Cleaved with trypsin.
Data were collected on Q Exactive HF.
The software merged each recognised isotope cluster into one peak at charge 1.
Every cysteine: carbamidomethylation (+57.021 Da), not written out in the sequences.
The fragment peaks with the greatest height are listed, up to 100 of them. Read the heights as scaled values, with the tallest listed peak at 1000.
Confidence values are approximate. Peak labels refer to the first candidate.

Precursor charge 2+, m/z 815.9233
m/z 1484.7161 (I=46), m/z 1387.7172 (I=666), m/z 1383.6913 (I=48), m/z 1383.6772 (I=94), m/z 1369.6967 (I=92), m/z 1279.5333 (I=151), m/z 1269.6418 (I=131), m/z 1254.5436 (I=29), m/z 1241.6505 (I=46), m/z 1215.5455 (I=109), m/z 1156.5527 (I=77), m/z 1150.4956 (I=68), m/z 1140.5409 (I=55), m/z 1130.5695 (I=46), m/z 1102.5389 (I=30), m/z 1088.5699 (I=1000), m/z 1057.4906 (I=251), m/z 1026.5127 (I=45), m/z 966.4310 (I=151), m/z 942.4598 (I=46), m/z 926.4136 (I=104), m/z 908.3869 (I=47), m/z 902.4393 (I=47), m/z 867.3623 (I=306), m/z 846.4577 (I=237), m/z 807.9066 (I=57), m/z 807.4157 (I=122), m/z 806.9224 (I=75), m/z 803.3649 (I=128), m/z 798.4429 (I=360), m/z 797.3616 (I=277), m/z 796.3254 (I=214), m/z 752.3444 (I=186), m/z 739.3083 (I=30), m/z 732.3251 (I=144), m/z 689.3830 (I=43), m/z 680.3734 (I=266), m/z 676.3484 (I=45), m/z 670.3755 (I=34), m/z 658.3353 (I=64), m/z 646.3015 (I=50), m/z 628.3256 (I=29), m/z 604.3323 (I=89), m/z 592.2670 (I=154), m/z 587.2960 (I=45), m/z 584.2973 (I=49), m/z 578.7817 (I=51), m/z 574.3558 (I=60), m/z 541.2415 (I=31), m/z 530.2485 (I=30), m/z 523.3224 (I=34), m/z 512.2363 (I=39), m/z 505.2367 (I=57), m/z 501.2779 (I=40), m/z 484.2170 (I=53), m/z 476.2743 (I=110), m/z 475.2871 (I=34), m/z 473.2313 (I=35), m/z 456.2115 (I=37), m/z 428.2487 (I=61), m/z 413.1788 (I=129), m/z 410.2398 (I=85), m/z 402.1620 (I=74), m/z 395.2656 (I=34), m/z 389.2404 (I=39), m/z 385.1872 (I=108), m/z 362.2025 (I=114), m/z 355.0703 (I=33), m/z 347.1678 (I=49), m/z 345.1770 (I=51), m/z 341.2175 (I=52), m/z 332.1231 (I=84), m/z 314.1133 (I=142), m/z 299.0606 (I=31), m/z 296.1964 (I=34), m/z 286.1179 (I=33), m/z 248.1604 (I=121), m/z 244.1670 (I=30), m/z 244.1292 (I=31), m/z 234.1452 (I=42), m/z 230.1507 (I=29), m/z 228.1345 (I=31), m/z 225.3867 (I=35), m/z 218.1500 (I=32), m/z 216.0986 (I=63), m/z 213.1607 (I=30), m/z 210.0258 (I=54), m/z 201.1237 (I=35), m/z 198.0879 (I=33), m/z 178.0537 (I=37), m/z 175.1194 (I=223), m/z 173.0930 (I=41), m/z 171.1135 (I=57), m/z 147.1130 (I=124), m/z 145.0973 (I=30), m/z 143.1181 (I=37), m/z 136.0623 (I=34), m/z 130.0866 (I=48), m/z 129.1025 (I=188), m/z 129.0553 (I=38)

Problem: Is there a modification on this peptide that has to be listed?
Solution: None.

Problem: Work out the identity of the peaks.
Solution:
129.10 → y1-H2O
130.09 → y1-NH3
147.11 → y1
230.15 → y2-H2O
244.13 → b2
248.16 → y2
345.18 → b3
362.20 → y3
428.25 → int(VLNT)
475.29 → y4
501.28 → b4
574.36 → y5
578.78 → b10 2+
689.38 → y6
806.92 → precursor-H2O 2+
807.42 → precursor-NH3 2+
942.46 → b8
1057.49 → b9
1130.57 → y10
1156.55 → b10
1241.65 → a11
1269.64 → b11
1369.70 → y12-H2O
1383.69 → b12
1387.72 → y12

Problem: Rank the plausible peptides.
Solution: KDTRPQTDDVLNTK
Est. probability: 0.99

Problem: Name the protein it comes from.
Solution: ATP-dependent RNA helicase DHH1 (DHH1, P39517, Saccharomyces cerevisiae), residues 31 to 44.

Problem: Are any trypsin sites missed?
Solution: The number of missed sites is 1: after K1.

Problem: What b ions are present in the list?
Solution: b2, b3, b4, b8, b9, b10, b11 and b12.

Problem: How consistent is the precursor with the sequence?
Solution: The calculated m/z equals 815.9234; accordingly, the error equals -0.1 ppm.